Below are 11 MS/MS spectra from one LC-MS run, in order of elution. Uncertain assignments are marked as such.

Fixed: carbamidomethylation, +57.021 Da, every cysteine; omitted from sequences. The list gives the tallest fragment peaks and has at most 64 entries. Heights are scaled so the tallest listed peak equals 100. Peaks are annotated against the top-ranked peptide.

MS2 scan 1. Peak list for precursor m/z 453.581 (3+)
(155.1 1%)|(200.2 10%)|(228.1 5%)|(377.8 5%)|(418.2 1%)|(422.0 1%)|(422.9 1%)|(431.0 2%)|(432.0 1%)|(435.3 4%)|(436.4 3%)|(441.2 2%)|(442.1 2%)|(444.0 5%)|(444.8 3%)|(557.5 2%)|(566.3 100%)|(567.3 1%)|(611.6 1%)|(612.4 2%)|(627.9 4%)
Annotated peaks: 566.3 -> y10 2+ | 228.1 -> b2 | 444.8 -> y8-H2O 2+ | 557.5 -> y10-H2O 2+ | 435.3 -> b4-H2O | 200.2 -> a2
Matches:
1. NIPQAHQSLTNK[+8.0142]: 0.70

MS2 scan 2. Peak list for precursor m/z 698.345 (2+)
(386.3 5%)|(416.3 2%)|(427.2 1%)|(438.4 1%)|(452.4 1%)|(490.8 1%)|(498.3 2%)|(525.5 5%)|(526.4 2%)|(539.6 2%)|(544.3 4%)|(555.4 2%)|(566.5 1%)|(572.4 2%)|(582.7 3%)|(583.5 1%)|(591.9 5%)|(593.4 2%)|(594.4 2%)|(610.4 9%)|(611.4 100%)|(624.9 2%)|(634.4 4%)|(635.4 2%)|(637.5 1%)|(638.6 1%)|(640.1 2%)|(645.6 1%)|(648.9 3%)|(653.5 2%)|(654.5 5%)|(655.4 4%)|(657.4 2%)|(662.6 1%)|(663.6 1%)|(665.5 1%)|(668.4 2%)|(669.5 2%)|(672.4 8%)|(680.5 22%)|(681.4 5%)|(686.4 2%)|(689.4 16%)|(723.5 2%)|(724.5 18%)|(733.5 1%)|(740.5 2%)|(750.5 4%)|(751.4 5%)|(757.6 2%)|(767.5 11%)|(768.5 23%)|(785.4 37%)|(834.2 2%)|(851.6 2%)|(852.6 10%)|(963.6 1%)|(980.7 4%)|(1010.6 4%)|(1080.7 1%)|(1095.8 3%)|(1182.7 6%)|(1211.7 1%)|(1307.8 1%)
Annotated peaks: 386.3 -> y3 | 611.4 -> y5 | 724.5 -> y6 | 852.6 -> y7 | 980.7 -> y8 | 1095.8 -> y9 | 1182.7 -> y10 | 591.9 -> y10 2+ | 648.9 -> y11 2+ | 544.3 -> b5 | 672.4 -> b6 | 785.4 -> b7 | 1010.6 -> b9 | 594.4 -> y5-NH3 | 654.5 -> b6-H2O | 767.5 -> b7-H2O | 768.5 -> b7-NH3 | 689.4 -> prec-H2O 2+
Matches:
1. VNSDQQLPQSNR[+10.0083]: 0.99
Mods: a heavy SILAC label on R12; Cleavages seen: 8 of 11; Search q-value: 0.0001; Stretches of unproven order: P8-Q9, S10-R12

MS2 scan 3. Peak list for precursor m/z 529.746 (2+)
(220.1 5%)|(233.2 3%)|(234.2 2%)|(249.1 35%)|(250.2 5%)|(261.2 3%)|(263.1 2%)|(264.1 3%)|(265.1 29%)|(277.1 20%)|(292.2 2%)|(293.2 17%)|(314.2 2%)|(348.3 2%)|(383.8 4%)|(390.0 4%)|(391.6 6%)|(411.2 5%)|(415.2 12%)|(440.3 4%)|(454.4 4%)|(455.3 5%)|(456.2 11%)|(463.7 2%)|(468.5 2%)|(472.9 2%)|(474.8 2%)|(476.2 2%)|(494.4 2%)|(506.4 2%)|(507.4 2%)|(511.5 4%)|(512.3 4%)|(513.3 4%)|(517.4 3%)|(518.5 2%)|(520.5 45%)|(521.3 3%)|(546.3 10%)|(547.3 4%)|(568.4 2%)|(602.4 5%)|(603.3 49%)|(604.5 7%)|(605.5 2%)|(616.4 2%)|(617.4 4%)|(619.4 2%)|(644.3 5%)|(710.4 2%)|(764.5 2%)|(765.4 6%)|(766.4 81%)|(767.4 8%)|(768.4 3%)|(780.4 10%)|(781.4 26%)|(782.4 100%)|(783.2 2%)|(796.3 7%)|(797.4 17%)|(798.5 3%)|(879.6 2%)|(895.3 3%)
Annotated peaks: 314.2 -> y2 | 415.2 -> y3 | 782.4 -> y6 | 895.3 -> y7 | 277.1 -> b2 | 440.3 -> b3 | 644.3 -> b5 | 765.4 -> y6-NH3 | 249.1 -> a2 | 520.5 -> prec-H2O 2+ | 783.2 -> y6 iso1
Matches:
1. YLYGM[+15.9949]TER[+10.0083]: 0.98
Mods: oxidation on M5 and a heavy SILAC label on R8; Cleavages seen: 5 of 7; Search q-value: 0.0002; Stretches of unproven order: G4-M5, E7-R8

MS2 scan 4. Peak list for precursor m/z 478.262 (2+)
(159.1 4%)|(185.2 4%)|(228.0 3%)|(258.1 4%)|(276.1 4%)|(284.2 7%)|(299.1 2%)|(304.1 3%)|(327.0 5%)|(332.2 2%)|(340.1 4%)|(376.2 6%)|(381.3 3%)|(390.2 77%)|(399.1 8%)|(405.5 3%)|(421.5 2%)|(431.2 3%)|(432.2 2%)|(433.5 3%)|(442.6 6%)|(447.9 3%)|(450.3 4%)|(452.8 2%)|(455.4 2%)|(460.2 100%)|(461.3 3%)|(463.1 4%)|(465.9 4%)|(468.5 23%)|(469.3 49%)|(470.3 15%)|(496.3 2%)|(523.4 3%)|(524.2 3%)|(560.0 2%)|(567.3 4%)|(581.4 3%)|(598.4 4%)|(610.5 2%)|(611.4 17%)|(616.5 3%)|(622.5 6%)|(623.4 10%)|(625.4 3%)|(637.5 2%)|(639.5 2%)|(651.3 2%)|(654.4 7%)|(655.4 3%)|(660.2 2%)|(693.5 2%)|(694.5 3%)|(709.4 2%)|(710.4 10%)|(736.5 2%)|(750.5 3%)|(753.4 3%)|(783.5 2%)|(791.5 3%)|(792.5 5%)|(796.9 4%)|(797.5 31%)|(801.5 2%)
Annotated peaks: 381.3 -> y3 | 611.4 -> y5 | 710.4 -> y6 | 797.5 -> y7 | 399.1 -> y7 2+ | 159.1 -> b2 | 460.2 -> b5 | 693.5 -> y6-NH3 | 228.0 -> b3-H2O | 469.3 -> prec-H2O 2+ | 461.3 -> b5 iso1
Matches:
1. ASSVDDLLK[+8.0142]: 0.99
Mods: a heavy SILAC label on K9; Cleavages seen: 5 of 8; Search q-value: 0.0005; Stretches of unproven order: A1-S2, L7-K9

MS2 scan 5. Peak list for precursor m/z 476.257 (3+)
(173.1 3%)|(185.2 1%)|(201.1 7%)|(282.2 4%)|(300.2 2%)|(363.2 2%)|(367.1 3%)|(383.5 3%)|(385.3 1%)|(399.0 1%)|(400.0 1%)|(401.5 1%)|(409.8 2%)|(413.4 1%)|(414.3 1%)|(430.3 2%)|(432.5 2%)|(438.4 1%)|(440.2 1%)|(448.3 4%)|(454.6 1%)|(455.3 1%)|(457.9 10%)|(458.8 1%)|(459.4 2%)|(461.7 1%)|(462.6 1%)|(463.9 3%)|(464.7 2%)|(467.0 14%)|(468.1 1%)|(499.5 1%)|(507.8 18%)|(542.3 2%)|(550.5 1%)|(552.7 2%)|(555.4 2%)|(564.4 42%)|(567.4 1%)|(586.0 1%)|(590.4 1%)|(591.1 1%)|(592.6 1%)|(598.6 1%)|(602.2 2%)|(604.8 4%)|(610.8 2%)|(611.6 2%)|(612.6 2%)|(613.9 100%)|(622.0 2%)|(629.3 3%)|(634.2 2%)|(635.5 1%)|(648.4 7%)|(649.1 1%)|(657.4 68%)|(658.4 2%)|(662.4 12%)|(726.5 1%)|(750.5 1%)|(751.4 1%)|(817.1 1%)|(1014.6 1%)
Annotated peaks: 542.3 -> y4 | 629.3 -> y5 | 507.8 -> y8 2+ | 613.9 -> y10 2+ | 657.4 -> y11 2+ | 201.1 -> b2 | 448.3 -> y7-H2O 2+ | 604.8 -> y10-H2O 2+ | 648.4 -> y11-H2O 2+ | 173.1 -> a2 | 564.4 -> y9 2+ or b10 2+
Matches:
1. ISVITFHSLEDR[+10.0083]: 0.99
Mods: a heavy SILAC label on R12; Cleavages seen: 5 of 11; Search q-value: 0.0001; Stretches of unproven order: V3-I4, T5-H7, L9-R12

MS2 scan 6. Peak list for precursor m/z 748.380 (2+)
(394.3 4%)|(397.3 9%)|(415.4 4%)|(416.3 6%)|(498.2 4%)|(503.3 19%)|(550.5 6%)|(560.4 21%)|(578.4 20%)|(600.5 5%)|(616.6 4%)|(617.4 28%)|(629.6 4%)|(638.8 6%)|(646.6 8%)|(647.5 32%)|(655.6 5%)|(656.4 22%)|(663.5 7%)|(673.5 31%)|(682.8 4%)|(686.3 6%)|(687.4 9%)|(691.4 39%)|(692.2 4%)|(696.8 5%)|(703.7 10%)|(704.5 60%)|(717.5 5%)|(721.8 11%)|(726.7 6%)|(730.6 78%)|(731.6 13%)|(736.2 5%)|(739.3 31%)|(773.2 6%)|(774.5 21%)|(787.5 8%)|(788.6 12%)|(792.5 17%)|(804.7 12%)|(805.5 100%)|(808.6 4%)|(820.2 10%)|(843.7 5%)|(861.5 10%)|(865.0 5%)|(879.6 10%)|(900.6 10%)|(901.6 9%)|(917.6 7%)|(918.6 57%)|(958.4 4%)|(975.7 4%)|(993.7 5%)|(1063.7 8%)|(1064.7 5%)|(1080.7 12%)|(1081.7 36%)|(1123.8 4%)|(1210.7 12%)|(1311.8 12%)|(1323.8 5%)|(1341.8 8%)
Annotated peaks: 416.3 -> y3 | 503.3 -> y4 | 617.4 -> y5 | 704.5 -> y6 | 805.5 -> y7 | 918.6 -> y8 | 1081.7 -> y9 | 1210.7 -> y10 | 1311.8 -> y11 | 656.4 -> y11 2+ | 415.4 -> b4 | 578.4 -> b5 | 691.4 -> b6 | 792.5 -> b7 | 879.6 -> b8 | 993.7 -> b9 | 1080.7 -> b10 | 1341.8 -> b12 | 600.5 -> y5-NH3 | 687.4 -> y6-NH3 | 787.5 -> y7-H2O | 788.6 -> y7-NH3 | 394.3 -> y7-H2O 2+ | 900.6 -> y8-H2O | 647.5 -> y11-H2O 2+ | 397.3 -> b4-H2O | 560.4 -> b5-H2O | 673.5 -> b6-H2O | 774.5 -> b7-H2O | 861.5 -> b8-H2O | 975.7 -> b9-H2O | 1323.8 -> b12-H2O | 550.5 -> a5 | 663.5 -> a6 | 1063.7 -> b10-NH3 or y9-H2O | 739.3 -> prec-H2O 2+
Matches:
1. ALTEYLTSNSNFK[+8.0142]: 0.99
Mods: a heavy SILAC label on K13; Cleavages seen: 10 of 12; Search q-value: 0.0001; Stretches of unproven order: A1-L2, N11-F12

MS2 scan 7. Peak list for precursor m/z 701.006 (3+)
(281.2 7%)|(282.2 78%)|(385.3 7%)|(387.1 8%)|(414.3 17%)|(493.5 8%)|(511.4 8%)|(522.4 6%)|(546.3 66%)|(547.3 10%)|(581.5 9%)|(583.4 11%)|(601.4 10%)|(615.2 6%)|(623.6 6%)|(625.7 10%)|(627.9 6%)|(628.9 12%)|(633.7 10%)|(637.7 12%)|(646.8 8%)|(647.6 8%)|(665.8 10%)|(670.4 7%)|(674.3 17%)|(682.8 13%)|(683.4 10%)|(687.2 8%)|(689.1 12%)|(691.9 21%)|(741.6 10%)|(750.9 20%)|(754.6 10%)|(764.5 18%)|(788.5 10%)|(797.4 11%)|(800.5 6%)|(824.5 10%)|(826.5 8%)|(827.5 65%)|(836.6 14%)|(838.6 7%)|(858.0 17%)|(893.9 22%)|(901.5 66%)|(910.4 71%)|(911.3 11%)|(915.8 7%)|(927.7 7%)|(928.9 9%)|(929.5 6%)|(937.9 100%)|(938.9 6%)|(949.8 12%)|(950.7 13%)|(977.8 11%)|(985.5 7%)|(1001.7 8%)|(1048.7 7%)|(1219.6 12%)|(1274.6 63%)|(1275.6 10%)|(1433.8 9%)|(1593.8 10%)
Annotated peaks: 282.2 -> y2 | 583.4 -> y5 | 827.5 -> y7 | 414.3 -> y7 2+ | 985.5 -> y9 | 493.5 -> y9 2+ | 800.5 -> y14 2+ | 858.0 -> y15 2+ | 937.9 -> y16 2+ | 625.7 -> y16 3+ | 764.5 -> b6 | 1001.7 -> b8 | 1274.6 -> b11 | 637.7 -> b11 2+ | 824.5 -> b14 2+ | 910.4 -> b16 2+ | 628.9 -> b11-H2O 2+ | 901.5 -> b16-H2O 2+ | 601.4 -> b5 or y11 2+ | 750.9 -> y13 2+ or b13-H2O 2+ | 1275.6 -> b11 iso1
Matches:
1. LICDVYK[+8.0142]TDGTPFEGDPR[+10.0083]: 0.99
Mods: a heavy SILAC label on K7 and a heavy SILAC label on R18; Cleavages seen: 10 of 17; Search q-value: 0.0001; Stretches of unproven order: V5-Y6, K7-T8, G10-T11, P12-F13, G15-D16, P17-R18

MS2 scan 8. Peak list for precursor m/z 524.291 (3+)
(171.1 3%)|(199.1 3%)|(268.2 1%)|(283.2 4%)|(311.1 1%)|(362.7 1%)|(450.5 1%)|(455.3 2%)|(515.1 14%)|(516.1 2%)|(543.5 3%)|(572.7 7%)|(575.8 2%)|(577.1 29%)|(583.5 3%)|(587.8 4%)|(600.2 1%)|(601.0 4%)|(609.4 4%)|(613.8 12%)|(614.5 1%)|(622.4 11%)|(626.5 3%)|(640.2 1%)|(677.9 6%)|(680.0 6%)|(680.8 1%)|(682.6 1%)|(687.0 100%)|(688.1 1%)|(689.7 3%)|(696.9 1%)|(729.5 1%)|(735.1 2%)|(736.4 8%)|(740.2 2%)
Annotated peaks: nothing assigned
Matches: no peptide assigned

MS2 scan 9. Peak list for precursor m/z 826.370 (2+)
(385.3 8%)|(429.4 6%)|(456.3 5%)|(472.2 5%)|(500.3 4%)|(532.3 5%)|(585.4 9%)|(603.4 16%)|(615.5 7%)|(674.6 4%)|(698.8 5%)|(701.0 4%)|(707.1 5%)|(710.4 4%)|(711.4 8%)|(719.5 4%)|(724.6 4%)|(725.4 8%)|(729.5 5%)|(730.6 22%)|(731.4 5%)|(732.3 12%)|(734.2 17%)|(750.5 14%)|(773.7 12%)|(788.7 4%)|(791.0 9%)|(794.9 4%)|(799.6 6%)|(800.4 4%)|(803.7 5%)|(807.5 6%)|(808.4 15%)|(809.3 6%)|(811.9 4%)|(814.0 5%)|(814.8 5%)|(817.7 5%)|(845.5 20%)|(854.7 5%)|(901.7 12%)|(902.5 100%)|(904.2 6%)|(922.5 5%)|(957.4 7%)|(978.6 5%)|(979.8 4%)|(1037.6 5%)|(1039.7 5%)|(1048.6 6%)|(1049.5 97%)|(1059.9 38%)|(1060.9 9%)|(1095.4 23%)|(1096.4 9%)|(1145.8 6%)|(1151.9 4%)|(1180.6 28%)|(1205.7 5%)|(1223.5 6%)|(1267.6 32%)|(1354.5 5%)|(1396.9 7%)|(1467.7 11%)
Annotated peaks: 429.4 -> y3 | 500.3 -> y4 | 615.5 -> y5 | 730.6 -> y6 | 845.5 -> y7 | 902.5 -> y8 | 1049.5 -> y9 | 1180.6 -> y10 | 1267.6 -> y11 | 791.0 -> y14 2+ | 385.3 -> b4 | 472.2 -> b5 | 603.4 -> b6 | 750.5 -> b7 | 807.5 -> b8 | 922.5 -> b9 | 1037.6 -> b10 | 1223.5 -> b12 | 1354.5 -> b13 | 725.4 -> y13-H2O 2+ | 585.4 -> b6-H2O | 732.3 -> b7-H2O | 1205.7 -> b12-H2O | 1467.7 -> y13 or b14
Matches:
1. ALAESMFGDDDAMIR[+10.0083]: 0.99
Mods: a heavy SILAC label on R15; Cleavages seen: 11 of 14; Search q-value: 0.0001; Stretches of unproven order: L2-E4, I14-R15

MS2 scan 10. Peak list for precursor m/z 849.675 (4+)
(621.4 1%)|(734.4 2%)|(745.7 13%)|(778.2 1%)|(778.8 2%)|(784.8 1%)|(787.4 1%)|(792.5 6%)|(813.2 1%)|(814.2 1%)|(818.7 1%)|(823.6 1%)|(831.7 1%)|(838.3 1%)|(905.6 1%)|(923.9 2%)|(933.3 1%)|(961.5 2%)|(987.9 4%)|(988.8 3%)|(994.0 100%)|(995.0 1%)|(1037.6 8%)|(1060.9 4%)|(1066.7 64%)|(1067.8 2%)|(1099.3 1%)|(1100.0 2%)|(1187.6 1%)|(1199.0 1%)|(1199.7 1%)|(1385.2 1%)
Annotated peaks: 792.5 -> y7 | 994.0 -> y25 3+ | 1037.6 -> y26 3+ | 1066.7 -> y27 3+
Matches:
1. VVSMPNWNAFEQQSEEYK[+8.0142]ESVIPSSVTK[+8.0142]R[+10.0083]: 0.90
Mods: a heavy SILAC label on K18, a heavy SILAC label on K28 and a heavy SILAC label on R29; Cleavages seen: 4 of 28; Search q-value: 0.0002; Stretches of unproven order: P5-I22, P23-R29

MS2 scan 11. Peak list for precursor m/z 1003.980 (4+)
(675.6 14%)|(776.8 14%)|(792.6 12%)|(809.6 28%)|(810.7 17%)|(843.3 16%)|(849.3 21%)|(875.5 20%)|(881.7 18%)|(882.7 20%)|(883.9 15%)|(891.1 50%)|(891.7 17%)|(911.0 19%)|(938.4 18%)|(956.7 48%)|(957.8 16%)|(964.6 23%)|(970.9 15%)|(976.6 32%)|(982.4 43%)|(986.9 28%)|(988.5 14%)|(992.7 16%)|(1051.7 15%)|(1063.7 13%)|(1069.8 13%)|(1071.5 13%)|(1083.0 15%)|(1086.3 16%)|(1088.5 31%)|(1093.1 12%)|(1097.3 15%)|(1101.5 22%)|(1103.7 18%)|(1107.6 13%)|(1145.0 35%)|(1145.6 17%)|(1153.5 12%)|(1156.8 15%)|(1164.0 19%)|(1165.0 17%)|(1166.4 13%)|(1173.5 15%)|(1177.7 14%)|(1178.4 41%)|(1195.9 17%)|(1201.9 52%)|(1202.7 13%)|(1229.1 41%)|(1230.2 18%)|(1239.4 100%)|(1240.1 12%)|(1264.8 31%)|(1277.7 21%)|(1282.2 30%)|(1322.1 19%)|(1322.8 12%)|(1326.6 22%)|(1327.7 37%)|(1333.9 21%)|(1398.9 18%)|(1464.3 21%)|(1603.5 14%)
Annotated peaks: 809.6 -> y8 | 956.7 -> y9 | 1069.8 -> y10 | 1156.8 -> y11 | 1164.0 -> b21 2+ | 982.4 -> b27 3+ | 792.6 -> y8-NH3 | 1051.7 -> y10-H2O | 810.7 -> y8 iso1 | 957.8 -> y9 iso1
Matches:
1. HMNPCGVGIGDTIEQAFQHAYEADSQSIFGGIVALNR[+10.0083]: 0.80

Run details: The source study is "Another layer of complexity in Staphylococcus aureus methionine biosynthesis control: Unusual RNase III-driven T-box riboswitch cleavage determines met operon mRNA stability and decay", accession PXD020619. Origin (species): Staphylococcus aureus subsp. aureus str. Newman. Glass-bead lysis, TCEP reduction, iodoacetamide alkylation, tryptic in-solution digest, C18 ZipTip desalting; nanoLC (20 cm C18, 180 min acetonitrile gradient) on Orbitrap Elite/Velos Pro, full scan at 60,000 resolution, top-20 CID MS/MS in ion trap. Proteolytic enzyme: trypsin. Fragmentation technique: CID. Low-resolution MS/MS; allow 0.5 m/z on fragment masses.